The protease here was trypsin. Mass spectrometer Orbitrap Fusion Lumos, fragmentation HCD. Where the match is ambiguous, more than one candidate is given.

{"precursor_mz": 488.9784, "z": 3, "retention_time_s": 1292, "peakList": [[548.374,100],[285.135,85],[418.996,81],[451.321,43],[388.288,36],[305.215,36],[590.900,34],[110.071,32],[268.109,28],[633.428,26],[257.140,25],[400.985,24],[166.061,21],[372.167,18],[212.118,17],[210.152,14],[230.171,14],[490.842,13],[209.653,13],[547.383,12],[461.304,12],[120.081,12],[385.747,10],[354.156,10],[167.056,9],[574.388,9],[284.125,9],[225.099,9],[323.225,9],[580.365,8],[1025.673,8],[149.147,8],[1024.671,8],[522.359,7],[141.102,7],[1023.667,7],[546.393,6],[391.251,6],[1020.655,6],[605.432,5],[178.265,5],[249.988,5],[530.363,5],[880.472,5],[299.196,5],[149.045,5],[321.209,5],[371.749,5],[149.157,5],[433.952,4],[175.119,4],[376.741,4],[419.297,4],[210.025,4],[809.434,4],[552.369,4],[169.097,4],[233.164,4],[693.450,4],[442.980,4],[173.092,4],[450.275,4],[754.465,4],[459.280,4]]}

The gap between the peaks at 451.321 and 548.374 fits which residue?
For a gap of 97.053, the match is proline (P), with residue mass 97.053.

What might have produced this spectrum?
1. FHSLK[TMTpro]PK[TMTpro], 0.99

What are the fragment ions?
* 110.07 = immonium H
* 120.08 = immonium F
* 225.10 = internal HS
* 257.14 = a2
* 285.14 = b2
* 305.22 = tag ion
* 354.16 = b3-H2O
* 372.17 = b3
* 450.28 = b5-H2O++
* 451.32 = y1
* 459.28 = b5++
* 490.84 = y3++
* 530.36 = y2-H2O
* 546.39 = internal LK[TMTpro]
* 547.38 = y4++
* 548.37 = y2
* 590.90 = y5++
* 633.43 = internal SLK[TMTpro]

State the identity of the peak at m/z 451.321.
The peak at m/z 451.321 is y1: the last residue (K), charge 1+.

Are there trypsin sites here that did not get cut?
No missed sites.

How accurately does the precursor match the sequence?
The m/z should be 488.9776 in theory, so the error is +1.6 ppm.